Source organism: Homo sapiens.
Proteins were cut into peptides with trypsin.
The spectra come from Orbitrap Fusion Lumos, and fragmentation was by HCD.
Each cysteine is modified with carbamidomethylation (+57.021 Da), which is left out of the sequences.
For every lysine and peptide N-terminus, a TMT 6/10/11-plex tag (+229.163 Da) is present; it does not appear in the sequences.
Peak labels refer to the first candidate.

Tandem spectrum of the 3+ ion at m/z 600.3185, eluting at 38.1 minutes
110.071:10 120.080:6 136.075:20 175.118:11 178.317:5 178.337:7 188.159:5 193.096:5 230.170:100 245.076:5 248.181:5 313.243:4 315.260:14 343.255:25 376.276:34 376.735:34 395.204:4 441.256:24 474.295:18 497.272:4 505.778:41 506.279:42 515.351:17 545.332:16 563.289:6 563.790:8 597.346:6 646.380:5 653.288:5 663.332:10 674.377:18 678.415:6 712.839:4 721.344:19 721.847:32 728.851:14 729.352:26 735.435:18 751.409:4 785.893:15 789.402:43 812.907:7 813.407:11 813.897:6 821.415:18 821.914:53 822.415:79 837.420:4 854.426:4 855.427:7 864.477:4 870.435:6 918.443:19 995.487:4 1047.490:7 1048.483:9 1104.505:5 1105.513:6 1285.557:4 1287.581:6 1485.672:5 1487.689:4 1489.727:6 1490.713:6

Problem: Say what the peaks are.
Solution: 230.170 is intact tag, 789.402 is b(5), 506.279 is y(6)^2 iso1, 505.778 is y(6)^2, 376.735 is y(4)^2, 376.276 is y(1), 343.255 is b(1), 441.256 is y(5)^2, 136.075 is imm(Y), 918.443 is b(6), 474.295 is b(2), 674.377 is b(4), 735.435 is y(4)-17, 515.351 is y(2)-17, 545.332 is b(3), 315.260 is a(1), 728.851 is y(10)^2, 663.332 is y(9)^2, 1047.490 is b(7), 678.415 is y(3)-17, 563.289 is y(7)^2, 1105.513 is b(8) iso1, 1104.505 is b(8), 646.380 is a(4), 245.076 is internal ED, 864.477 is y(5)-17

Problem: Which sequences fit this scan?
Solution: LMAEDEEGYRK
Conf.: almost certain
Other possibilities: none close

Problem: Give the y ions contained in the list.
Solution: y1, y4, y5, y6, y7, y9 and y10.